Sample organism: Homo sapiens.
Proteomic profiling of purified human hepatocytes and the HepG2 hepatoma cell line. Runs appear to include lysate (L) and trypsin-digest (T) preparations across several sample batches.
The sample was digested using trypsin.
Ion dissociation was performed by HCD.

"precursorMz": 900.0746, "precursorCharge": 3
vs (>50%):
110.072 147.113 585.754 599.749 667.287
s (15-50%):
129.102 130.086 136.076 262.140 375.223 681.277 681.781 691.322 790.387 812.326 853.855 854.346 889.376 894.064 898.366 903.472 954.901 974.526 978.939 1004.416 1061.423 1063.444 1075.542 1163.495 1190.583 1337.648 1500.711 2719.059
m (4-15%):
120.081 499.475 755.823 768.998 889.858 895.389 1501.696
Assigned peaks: y1 (147.113), y2 (262.140), y3 (375.223), y6 (691.322), y7 (790.387), y8 (903.472), y9 (974.526), y10 (1075.542), y11 (1190.583), y12 (1337.648), y13 (1500.711), b7 (889.376), b8 (1004.416), b9 (1061.423), b10(2+) (599.749), b11(2+) (681.277), b13(2+) (812.326), b15(2+) (898.366), b16(2+) (954.901), y1-18 (129.102), y1-17 (130.086), b14-18(2+) (853.855), b14-17(2+) (854.346), b15-17(2+) (889.858), parent-18(3+) (894.064), immonium H (110.072), immonium F (120.081), immonium Y (136.076), b11(2+)+i (681.781)
Possible identities:
- TREMEQNN[Deamidated]GHYFDTAIVNSDLDK | firm
Elemental formula: C113H172N32O43S; Calculated monoisotopic mass: 2697.1977 Da; Matched intensity: 78%; Cleavages seen: 14 of 22; Source protein: Protein PALS1 (PALS1, Q8N3R9); Protein positions: 628-650; Organism: Homo sapiens; Precursor neutral mass: 2697.202 Da